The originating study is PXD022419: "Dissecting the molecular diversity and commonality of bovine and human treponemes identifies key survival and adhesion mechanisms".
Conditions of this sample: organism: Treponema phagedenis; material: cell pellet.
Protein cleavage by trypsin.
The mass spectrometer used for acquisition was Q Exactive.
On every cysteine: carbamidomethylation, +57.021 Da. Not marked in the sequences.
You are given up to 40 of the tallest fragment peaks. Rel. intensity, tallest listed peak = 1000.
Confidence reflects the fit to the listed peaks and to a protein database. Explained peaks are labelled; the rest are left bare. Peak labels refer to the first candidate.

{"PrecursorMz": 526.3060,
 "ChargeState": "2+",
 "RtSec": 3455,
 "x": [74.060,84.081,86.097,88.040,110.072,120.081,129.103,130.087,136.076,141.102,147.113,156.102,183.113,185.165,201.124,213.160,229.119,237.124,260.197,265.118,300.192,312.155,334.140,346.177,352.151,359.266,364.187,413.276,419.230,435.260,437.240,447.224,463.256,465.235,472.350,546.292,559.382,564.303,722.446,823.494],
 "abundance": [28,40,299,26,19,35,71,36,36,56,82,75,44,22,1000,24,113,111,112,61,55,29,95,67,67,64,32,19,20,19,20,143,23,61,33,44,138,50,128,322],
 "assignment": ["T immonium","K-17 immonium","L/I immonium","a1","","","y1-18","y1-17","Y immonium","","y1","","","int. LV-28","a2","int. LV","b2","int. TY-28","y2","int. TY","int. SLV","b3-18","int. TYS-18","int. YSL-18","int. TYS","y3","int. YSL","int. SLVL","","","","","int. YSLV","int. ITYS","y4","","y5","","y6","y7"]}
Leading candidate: DITYSLVLK
Match probability: 0.99
PTMs: none; Molecular formula: C49H82N10O15; Precursor error: +1.3 ppm; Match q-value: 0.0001; Protein: Beta-galactosidase (lacZ, A0A0B7GXG2); Location: 198-206; Observed mass: 1050.597 Da